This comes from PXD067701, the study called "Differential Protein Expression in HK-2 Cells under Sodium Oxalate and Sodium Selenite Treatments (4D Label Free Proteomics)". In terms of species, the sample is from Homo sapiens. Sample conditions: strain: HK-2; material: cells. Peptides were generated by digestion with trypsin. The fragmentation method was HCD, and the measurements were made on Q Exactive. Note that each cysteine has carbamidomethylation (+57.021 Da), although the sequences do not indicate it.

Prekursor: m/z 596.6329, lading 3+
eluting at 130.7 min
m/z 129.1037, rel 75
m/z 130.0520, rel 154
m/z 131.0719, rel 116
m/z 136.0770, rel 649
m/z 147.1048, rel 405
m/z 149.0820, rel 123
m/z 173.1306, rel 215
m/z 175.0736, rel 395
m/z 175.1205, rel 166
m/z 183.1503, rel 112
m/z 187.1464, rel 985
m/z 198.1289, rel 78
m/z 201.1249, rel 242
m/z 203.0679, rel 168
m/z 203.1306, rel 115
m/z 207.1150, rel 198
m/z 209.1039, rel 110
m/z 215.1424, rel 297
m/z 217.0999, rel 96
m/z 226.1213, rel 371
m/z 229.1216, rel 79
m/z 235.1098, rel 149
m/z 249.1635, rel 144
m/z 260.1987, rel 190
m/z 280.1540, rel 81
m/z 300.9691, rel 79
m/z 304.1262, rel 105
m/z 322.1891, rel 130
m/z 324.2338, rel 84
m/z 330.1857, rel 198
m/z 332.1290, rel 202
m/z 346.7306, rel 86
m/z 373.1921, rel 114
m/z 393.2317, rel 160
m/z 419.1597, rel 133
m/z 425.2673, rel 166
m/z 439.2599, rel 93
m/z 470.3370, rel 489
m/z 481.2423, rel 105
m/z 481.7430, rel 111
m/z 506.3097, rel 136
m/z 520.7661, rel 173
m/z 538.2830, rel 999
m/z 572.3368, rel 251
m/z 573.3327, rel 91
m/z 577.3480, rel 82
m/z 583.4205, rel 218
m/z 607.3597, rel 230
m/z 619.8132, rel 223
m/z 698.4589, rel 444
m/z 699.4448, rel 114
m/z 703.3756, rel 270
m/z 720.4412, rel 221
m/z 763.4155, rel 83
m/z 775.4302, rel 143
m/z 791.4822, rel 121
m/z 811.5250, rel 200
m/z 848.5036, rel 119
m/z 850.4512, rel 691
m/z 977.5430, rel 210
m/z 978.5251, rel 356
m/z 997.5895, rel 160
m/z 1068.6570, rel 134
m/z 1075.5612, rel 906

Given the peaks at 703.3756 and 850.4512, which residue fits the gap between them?
Subtraction gives 147.0756, which matches the residue mass of phenylalanine (F) (147.0684).

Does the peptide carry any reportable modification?
No reportable modification.

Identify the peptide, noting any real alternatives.
- DSFSLYPQFMFHLR (prob. 0.99)

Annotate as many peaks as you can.
136.0770 = Y immonium, 175.0736 = a2, 175.1205 = y1, 203.0679 = b2, 332.1290 = b3-H2O, 373.1921 = internal-PQF, 419.1597 = b4-H2O, 425.2673 = y3, 481.2423 = y7-NH3²⁺, 481.7430 = y7-NH3²⁺+i, 538.2830 = y8²⁺, 572.3368 = y4, 619.8132 = y9²⁺, 703.3756 = y5, 850.4512 = y6, 1075.5612 = y8